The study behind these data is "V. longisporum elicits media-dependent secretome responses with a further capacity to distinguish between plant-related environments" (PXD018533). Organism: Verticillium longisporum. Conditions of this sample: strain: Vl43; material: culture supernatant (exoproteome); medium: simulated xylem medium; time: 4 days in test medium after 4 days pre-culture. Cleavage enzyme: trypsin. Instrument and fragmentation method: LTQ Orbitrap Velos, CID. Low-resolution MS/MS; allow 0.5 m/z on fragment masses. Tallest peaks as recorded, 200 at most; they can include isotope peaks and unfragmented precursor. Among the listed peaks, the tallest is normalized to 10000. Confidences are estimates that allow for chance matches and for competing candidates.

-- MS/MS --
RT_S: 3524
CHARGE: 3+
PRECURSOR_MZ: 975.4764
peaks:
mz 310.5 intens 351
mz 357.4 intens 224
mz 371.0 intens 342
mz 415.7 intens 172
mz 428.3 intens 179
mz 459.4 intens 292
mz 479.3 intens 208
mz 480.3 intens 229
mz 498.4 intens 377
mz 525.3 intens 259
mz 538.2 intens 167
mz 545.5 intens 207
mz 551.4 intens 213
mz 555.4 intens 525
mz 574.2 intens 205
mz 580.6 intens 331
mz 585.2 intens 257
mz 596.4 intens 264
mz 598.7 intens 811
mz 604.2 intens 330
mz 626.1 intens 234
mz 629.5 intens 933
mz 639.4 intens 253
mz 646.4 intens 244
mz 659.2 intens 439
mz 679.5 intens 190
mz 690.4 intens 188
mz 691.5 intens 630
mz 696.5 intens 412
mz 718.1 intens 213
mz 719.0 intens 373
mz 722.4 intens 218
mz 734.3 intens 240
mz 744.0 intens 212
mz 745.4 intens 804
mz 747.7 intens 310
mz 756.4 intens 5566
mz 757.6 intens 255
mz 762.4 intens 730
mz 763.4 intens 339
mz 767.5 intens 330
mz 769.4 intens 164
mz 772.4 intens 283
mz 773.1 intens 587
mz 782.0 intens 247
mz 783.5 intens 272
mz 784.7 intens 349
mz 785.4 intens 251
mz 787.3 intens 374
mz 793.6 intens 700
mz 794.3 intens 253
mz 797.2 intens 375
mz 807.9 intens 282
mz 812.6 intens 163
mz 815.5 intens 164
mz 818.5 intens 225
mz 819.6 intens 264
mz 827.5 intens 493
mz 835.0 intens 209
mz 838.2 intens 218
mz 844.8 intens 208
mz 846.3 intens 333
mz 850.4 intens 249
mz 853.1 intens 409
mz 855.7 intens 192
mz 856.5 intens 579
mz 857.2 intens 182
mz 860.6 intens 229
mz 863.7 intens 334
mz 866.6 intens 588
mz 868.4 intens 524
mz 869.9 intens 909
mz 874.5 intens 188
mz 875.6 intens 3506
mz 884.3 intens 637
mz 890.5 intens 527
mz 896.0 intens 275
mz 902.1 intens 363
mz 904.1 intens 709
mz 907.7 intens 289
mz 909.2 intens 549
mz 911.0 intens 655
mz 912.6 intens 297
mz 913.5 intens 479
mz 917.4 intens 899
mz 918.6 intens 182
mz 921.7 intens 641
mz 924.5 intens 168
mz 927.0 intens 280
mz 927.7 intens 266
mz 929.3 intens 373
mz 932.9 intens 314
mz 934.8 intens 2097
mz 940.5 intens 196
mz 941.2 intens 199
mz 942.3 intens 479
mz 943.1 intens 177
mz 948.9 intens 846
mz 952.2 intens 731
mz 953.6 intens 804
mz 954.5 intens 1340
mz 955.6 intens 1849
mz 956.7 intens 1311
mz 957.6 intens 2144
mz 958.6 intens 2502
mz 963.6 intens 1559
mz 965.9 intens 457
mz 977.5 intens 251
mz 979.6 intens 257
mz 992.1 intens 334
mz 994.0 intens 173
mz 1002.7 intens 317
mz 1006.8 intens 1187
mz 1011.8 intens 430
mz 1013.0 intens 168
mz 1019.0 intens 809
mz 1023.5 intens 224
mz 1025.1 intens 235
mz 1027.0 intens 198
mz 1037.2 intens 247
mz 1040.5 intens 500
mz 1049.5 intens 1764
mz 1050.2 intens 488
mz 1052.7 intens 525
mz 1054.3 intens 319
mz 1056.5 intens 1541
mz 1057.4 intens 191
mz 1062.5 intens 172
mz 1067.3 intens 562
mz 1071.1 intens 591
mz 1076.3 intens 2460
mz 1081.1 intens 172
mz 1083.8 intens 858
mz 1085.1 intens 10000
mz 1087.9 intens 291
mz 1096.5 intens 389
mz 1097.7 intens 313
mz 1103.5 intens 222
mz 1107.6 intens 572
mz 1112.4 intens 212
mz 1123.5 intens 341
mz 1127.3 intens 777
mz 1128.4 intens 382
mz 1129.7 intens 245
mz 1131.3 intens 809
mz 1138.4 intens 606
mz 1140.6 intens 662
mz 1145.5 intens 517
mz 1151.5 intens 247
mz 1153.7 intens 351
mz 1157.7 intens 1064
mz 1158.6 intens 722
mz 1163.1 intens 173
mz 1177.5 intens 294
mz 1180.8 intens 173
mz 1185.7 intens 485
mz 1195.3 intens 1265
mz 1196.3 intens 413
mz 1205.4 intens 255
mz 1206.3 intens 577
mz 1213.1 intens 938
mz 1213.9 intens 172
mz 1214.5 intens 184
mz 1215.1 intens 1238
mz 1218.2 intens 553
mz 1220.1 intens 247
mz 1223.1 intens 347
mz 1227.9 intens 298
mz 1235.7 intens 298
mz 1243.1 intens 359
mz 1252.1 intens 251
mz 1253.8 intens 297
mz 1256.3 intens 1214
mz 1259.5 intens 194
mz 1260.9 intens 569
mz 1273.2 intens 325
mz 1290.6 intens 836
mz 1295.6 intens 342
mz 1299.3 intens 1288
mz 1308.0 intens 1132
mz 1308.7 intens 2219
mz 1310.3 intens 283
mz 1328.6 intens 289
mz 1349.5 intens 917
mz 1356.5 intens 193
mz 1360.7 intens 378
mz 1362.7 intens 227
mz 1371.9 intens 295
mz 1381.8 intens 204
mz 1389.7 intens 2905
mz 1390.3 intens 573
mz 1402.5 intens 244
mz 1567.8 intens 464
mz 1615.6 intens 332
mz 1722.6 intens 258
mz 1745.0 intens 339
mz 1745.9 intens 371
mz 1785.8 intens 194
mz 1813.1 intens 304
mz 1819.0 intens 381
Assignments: 555.4 = b6, 629.5 = b12(2+), 756.4 = y5, 757.6 = y5 iso1, 767.5 = b8, 827.5 = y6, 875.6 = b16-H2O(2+), 955.6 = y15(2+), 1049.5 = b19(2+), 1056.5 = y8, 1057.4 = y8 iso1, 1076.3 = b20-H2O(2+), 1085.1 = b20(2+), 1157.7 = y9, 1158.6 = y9 iso1, 1215.1 = b22(2+), 1256.3 = y10, 1299.3 = b23-H2O(2+), 1308.0 = b23(2+), 1389.7 = b24(2+), 1567.8 = b14
Top candidate: AVQAGKPDTFLEFYTVTNDAPYWYK - 0.99
Modifications: none; Chemical formula: C139H194N30O40; Calculated monoisotopic mass: 2923.4069 Da; Cleavages seen: 13 of 24; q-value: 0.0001; Organism: Verticillium longisporum; Measured neutral mass: 2923.407 Da